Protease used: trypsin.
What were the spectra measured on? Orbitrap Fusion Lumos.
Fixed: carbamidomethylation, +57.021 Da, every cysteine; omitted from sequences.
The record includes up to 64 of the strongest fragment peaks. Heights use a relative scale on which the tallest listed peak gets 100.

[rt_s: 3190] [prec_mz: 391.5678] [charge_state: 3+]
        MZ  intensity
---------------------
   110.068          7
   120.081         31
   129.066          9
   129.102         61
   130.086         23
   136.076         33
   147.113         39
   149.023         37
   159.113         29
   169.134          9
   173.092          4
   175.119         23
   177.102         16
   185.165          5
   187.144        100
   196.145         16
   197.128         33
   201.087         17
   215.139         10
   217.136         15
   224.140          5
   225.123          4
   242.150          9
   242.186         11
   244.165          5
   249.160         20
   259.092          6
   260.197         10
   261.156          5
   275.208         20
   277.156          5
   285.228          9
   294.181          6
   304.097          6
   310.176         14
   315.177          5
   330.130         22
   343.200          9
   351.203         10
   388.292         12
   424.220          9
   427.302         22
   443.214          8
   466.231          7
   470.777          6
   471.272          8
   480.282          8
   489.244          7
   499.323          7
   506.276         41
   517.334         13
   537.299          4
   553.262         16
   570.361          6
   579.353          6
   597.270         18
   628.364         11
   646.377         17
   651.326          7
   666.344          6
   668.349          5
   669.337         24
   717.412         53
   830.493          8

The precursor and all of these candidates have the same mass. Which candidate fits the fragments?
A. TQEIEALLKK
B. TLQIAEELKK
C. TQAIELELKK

B - TLQIAEELKK. Compare the matched b and y ions: 3 for A, 9 for B and 4 for C.

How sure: 98%
Fragment matches:
- y1 +K, 147.113
- y2 +K, 275.208
- y3 +L, 388.292
- y4 +E, 517.334
- y5 +E, 646.377
- y6 +A, 717.412
- y7 +I, 830.493
- b2 +TL, 215.139
- b3 +Q, 343.200
- y1-H2O, 129.102
- y1-NH3, 130.086
- y4-H2O, 499.323
- y5-H2O, 628.364
- y5-NH3++, 315.177
- y8-H2O++, 470.777
- y8-NH3++, 471.272
- b2-H2O, 197.128
- a2, 187.144
- internal AEE, 330.130
- internal IAEE, 443.214